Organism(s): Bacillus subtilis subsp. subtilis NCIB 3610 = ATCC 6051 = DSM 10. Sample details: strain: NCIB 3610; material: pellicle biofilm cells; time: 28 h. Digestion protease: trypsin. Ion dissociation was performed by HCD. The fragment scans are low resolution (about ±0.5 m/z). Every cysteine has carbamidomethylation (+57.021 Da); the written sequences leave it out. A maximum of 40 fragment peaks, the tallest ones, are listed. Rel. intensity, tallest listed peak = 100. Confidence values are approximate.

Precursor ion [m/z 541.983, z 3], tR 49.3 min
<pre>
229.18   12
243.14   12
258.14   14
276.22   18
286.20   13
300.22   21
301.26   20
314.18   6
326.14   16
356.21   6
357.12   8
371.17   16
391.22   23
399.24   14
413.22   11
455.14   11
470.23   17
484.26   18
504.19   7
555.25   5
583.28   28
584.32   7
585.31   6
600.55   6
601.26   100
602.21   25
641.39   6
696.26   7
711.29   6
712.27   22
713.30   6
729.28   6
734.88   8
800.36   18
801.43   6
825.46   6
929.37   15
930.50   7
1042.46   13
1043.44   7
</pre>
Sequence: GVDALADAVKVTLGPK[Butyryl] (very weak)
Measured neutral mass: 1622.927 Da
Peak identities: y2 at 314.18 | b8^2+ at 357.12 | y3 at 371.17 | y4 at 484.26 | y12^2+ at 641.39 | y14^2+ at 734.88